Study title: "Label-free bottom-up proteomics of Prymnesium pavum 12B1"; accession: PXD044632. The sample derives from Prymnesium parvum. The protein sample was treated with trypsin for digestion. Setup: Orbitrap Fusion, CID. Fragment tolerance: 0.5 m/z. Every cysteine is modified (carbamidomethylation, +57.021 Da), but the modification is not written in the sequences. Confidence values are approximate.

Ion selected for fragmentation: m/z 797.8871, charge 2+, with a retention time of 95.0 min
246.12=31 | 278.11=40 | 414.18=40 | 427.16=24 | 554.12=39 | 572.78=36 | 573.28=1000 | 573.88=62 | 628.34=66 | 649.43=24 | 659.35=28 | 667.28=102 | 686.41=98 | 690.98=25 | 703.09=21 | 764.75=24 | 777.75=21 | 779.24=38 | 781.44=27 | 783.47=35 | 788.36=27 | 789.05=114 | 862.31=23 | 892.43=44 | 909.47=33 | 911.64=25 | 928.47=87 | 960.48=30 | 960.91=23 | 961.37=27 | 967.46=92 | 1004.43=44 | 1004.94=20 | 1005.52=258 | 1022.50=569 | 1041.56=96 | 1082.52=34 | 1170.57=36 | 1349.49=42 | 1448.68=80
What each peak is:
mz,ion
246.12,y2
278.11,b3
554.12,b5
573.28,y5
649.43,b6-H2O
659.35,y11++
667.28,b6
686.41,y6
783.47,y7-NH3
789.05,prec-H2O++
892.43,b8-NH3
909.47,b8
928.47,y8
1004.43,b9-H2O
1005.52,b9-NH3
1022.50,b9
1041.56,y9
1170.57,y10
1349.49,b12
1448.68,b13
What it could be: {"GGYFELQNIPDDVK": "confident"}
PTMs: none
Molecular formula: C72H107N17O24
Monoisotopic mass: 1593.7675 Da
Mass error: -4.9 ppm
Intensity explained: 80%
Bond coverage: 8 of 13
Protein match: Aminotransferase class I/classII large domain-containing protein (AB1Y20_003887, A0AB34J8B1)
Location: 350-363
Species: Prymnesium parvum
Neutral mass: 1593.760 Da
Order not fixed by the main ion series: G1-Y3, Q7-N8, P10-D12